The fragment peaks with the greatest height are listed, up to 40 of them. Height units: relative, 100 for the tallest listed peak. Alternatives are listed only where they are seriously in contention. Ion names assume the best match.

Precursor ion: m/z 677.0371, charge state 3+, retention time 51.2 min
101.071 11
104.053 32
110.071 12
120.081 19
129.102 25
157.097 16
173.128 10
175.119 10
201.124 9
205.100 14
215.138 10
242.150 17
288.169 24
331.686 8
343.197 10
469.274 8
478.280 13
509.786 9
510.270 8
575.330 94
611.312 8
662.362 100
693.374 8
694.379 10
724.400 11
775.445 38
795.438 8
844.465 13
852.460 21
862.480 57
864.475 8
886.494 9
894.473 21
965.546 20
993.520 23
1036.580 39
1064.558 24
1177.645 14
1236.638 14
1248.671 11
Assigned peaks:
mz,ion
662.362,y6
575.330,y5
862.480,y8
1036.580,b11
775.445,y7
104.053,immonium M
129.102,int. GV-28
288.169,y5(2+)
1064.558,y10
993.520,y9
852.460,b9
894.473,y17(2+)
965.546,b10
120.081,immonium F
242.150,b3
157.097,int. GV
1236.638,b13-18
1177.645,y11
478.280,y4
844.465,y8-18
110.071,immonium H
1248.671,y12
101.071,a2
173.128,int. SL-28
175.119,y1
215.138,int. LT
343.197,b4
201.124,int. SL
509.786,b11-18(2+)
693.374,y13(2+)
331.686,y6(2+)
Proposed sequence: GALTSLTHALAMSLSPFGVR
Chance of being right: 0.99
Mods: none; Formula: C90H149N25O26S; Monoisotopic mass: 2028.0826 Da; Error: +3.4 ppm; Matched intensity: 90%; Backbone bonds with an ion: 13 of 19; From protein: Short-chain dehydrogenase/reductase SDR (Amuc_0230, B2UMC4); Location: 158-177; Protein's organism: Akkermansia muciniphila; Order not shown by the fragments: G1-L3, S5-T7, F17-V19

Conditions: The material is from Akkermansia muciniphila ATCC BAA-835. The study examines how the gut bacterium Akkermansia muciniphila MucT adapts at the proteome level to dietary proanthocyanidins, with attention to iron acquisition and xenosiderophore uptake. Cultures were grown in basal medium with cranberry PACs, grape skin PACs, urolithin A or a vehicle control, in triplicate, and harvested after 12 and 21 hours. Experimental condition: strain: MucT (ATCC BAA-835); material: cells; medium: basal medium; treatment: vehicle control; time: 21 h. Proteolysis was carried out with trypsin. Spectra were acquired by HCD fragmentation; the instrument was Orbitrap Exploris 480.